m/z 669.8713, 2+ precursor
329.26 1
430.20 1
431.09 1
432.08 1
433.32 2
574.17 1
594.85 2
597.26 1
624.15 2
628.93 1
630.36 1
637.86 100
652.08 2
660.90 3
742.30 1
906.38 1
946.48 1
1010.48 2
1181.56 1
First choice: [TMT6plex]-VTAEM[Oxidation]EGK[TMT6plex] (prob. 0.90)
Formula: C51[13C]8H101N11[15N]2O19S
Mass error: +1.0 ppm
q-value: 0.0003
Protein match: Uncharacterized protein C19orf47 (C19orf47, Q8N9M1)
Location: 203-210
Protein's organism: Homo sapiens
What each peak is: 433.32: y2; 1010.48: y7; 329.26: b1; 630.36: b4; 660.90: prec-18^2

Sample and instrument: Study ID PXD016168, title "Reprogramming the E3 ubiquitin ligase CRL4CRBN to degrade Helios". Sample from Homo sapiens. Experimental condition: run type: fraction series; strain: Jurkat; material: cells; health: T-cell acute lymphoblastic leukemia cell line; time: 4 hours; tmt channels: vehicle (DMSO) x3, ALV1 1 µM, ALV2 1 µM; fraction: 7. The peptides come from proteins digested with trypsin. The instrument was Orbitrap Fusion Lumos, and the fragmentation method was CID. Fragment masses are of low resolution, good to about 0.5 m/z.